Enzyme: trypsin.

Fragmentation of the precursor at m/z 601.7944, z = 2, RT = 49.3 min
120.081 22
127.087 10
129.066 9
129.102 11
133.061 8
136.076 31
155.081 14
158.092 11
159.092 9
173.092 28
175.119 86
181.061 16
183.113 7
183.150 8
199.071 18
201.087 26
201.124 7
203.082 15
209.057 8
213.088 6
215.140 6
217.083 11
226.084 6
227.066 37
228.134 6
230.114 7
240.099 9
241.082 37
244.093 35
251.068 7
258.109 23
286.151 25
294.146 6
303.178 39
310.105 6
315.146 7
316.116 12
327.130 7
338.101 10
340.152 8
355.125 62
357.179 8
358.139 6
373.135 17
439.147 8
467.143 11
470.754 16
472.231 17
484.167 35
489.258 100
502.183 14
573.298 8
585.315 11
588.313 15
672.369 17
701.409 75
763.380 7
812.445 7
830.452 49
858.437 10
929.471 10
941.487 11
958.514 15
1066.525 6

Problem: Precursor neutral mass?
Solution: 1201.574 Da; that is (m/z − 1.00728) times 2.

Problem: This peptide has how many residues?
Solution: 9 residues.

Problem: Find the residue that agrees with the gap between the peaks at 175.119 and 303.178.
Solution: A residue mass of 128.059, that of glutamine (Q), matches the observed gap of 128.059.

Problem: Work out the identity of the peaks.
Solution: 175.119 (y1), 303.178 (y2), 489.258 (y3), 701.409 (y5), 830.452 (y6), 958.514 (y7), 373.135 (b3), 502.183 (b4), 158.092 (y1-NH3), 286.151 (y2-NH3), 472.231 (y3-NH3), 585.315 (y4-NH3), 812.445 (y6-H2O), 941.487 (y7-NH3), 470.754 (y7-H2O(2+)), 227.066 (b2-H2O), 355.125 (b3-H2O), 484.167 (b4-H2O), 217.083 (a2), 230.114 (int QE-CO), 240.099 (int QE-H2O), 244.093 (int DQ), 258.109 (int QE), 315.146 (int WQ), 357.179 (int QEV), 159.092 (imm. W)

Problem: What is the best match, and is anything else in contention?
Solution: EDQEVIWQR
Certainty: 99%